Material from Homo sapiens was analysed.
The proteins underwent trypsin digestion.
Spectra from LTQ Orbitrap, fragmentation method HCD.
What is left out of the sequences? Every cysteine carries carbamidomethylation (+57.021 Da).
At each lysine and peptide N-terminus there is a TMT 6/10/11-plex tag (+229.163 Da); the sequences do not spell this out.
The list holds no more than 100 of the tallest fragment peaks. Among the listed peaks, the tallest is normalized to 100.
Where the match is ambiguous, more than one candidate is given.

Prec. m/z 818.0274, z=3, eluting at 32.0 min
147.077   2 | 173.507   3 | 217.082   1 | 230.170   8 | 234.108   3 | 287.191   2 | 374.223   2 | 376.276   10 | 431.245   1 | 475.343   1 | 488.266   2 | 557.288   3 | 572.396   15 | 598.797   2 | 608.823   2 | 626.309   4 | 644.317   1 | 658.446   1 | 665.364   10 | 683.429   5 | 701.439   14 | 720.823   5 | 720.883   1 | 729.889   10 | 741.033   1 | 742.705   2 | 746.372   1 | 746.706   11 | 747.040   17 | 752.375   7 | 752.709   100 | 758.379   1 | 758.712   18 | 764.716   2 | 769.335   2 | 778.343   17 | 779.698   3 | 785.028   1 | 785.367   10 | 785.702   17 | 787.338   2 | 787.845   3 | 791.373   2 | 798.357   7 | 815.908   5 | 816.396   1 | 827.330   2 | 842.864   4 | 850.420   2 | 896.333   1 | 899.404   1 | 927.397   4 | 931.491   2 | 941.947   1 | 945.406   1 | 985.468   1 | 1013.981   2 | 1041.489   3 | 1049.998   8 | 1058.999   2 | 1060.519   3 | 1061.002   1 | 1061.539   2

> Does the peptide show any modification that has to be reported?
Modified: yes (phosphorylation on S5 and phosphorylation on S6).

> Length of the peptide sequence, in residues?
Length: 18 residues.

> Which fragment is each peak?
| m/z | ion |
|---|---|
| 376.276 | y(1) |
| 475.343 | y(2) |
| 572.396 | y(3) |
| 701.439 | y(4) |
| 931.491 | y(6) |
| 608.823 | y(8)++ |
| 665.364 | y(9)++ |
| 729.889 | y(10)++ |
| 815.908 | y(12)++ |
| 899.404 | y(13)++ |
| 287.191 | b(1) |
| 374.223 | b(2) |
| 431.245 | b(3) |
| 488.266 | b(4) |
| 683.429 | y(4)-H2O |
| 720.883 | y(10)-H2O++ |
| 850.420 | y(13)-H3PO4++ |
| 557.288 | b(5)-H3PO4 |
| 896.333 | b(8)-H3PO4 |
| 827.330 | b(14)-H3PO4++ |
| 785.367 | precursor-H3PO4+++ |
| 230.170 | cleaved tag |
| 785.702 | precursor-H3PO4+++ 13C |

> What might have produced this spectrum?
GSGGS(ph)S(ph)GDELREDDEPVK
Certainty: near certain

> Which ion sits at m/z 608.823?
The signal at m/z 608.823 corresponds to y(8)++, namely the last 8 residues (REDDEPVK), charge 2+.

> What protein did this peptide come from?
Hepatoma-derived growth factor-related protein 2 (HDGFL2, Q7Z4V5), residues 365 to 382.

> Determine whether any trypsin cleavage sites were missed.
It contains 1, located after R11.